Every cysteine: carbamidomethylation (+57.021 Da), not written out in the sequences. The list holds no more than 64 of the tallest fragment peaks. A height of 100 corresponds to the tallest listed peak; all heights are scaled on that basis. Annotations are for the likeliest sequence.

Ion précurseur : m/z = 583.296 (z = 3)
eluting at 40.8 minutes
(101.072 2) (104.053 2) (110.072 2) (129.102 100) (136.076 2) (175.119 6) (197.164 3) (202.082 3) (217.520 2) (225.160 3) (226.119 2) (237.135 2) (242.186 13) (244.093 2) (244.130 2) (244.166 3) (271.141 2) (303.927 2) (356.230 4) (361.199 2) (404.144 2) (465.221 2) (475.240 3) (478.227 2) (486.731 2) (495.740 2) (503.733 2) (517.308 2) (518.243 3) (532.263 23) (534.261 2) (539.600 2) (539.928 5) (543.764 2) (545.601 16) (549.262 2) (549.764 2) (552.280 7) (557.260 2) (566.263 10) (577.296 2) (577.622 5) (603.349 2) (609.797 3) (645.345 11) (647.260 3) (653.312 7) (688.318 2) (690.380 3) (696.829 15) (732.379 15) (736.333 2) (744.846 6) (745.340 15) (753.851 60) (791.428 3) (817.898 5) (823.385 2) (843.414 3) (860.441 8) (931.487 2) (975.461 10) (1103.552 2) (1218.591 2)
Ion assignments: 753.851 y13(2+), 532.263 y4, 545.601 y14(3+), 732.379 y6, 696.829 y12(2+), 745.340 y13-NH3(2+), 242.186 b2, 645.345 y5, 975.461 y8, 860.441 y7, 653.312 y11(2+), 744.846 y13-H2O(2+), 175.119 y1, 577.622 precursor-NH3(3+), 817.898 y14(2+), 356.230 b3, 225.160 b2-NH3, 609.797 y10(2+), 202.082 int. NS, 843.414 y7-NH3, 475.240 y3, 101.072 Imm-Q, 688.318 y12-NH3(2+), 361.199 y2, 577.296 precursor-H2O(3+), 543.764 b10-NH3(2+), 244.130 int. DK, 1218.591 y10, 404.144 int. NSSD, 244.093 int. DQ
Sequence: LKNSSDKDQSLGNWR
Est. probability: 0.99
Other possibilities: nothing close
Intensity explained: 57% | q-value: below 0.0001 | Taxon: Mus musculus

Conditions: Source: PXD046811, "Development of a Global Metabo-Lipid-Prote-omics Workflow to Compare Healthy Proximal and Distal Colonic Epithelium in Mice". Sample organism: Mus musculus. Sample details: genotype: wild type; health: healthy. The protease here was trypsin. Fragmentation: HCD; instrument: Q Exactive HF-X.